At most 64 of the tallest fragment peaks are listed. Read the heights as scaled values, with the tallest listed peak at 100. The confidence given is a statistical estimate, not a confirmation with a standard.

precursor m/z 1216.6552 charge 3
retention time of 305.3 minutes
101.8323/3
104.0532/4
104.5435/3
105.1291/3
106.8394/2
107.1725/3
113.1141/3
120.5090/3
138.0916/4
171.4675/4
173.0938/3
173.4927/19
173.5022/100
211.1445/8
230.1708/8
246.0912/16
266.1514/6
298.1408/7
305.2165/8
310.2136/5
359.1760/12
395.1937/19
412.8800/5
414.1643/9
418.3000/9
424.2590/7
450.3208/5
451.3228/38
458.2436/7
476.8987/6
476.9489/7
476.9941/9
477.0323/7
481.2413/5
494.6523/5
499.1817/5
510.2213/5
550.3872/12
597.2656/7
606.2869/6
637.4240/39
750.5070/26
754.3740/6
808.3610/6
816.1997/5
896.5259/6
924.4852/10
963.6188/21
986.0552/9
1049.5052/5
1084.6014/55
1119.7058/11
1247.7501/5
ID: MNIVPIVNTNDAVVPPAEPNSDLQGVNVISVK(+304.21) [0.90]
Modifications: a TMTpro tag on K32
Chemical formula: C154[13C]7H268N40[15N]2O51S
Theoretical neutral mass: 3646.9565 Da
Precursor mass error: -3.5 ppm
Share of listed intensity explained: 53%
Measured neutral mass: 3646.944 Da
Residues the ladder does not order: M1-N2, P5-V14, P15-Q24, G25-V26, N27-V28
Fragment annotation: 104.0532 (imm M), 211.1445 (internal PI), 246.0912 (b2), 266.1514 (internal PPA), 298.1408 (internal PAE), 305.2165 (tag ion), 310.2136 (y3-H2O(2+)), 359.1760 (b3), 395.1937 (internal PPAE), 414.1643 (internal PNSD), 424.2590 (internal NIVP), 451.3228 (y1), 458.2436 (b4), 550.3872 (y2), 606.2869 (internal PPAEPN), 637.4240 (y3), 750.5070 (y4), 963.6188 (y6), 1084.6014 (y18(2+)), 1119.7058 (y8)

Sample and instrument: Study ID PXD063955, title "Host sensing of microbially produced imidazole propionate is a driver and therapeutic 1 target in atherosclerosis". Taxon: Mus musculus. The digesting enzyme was trypsin. Note that the data were acquired on Orbitrap Fusion with HCD fragmentation.